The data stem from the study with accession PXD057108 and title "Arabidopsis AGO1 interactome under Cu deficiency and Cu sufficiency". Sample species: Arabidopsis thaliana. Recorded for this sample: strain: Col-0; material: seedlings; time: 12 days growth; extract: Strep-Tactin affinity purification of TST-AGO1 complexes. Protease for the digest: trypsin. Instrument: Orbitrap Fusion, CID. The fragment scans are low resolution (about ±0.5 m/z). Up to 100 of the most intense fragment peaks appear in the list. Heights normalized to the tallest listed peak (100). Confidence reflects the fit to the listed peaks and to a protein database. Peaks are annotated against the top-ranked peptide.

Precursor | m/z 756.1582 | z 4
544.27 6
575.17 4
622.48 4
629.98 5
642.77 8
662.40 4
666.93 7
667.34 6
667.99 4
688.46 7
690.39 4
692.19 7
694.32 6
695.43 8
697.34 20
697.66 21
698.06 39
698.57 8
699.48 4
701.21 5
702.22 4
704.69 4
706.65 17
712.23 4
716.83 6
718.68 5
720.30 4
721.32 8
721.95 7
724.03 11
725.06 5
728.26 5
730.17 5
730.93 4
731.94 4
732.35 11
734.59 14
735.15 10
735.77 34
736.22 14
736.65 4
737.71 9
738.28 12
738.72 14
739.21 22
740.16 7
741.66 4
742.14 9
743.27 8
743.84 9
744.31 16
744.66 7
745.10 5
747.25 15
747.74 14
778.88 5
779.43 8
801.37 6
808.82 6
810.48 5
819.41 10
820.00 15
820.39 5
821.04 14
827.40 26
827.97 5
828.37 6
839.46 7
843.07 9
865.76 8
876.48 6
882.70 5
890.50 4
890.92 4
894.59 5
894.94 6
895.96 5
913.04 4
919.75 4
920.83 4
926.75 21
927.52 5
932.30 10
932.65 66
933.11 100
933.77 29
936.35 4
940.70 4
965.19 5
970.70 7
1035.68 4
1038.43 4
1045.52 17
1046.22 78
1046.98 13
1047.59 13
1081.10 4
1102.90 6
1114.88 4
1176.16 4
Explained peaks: y19(2+) 1045.52 | y19(3+) 697.66 | b5 544.27 | b7 +GS 688.46 | b8 or y15(2+) 819.41 | y17(2+) or y26(3+) 932.65
Peptide call: LIDSDGSMIPELINSLELVRPSGRPQGK
Match confidence: fairly high
PTMs: none
Formula: C130H221N37O43S
Precursor error: +2.4 ppm
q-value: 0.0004
Measured neutral mass: 3020.604 Da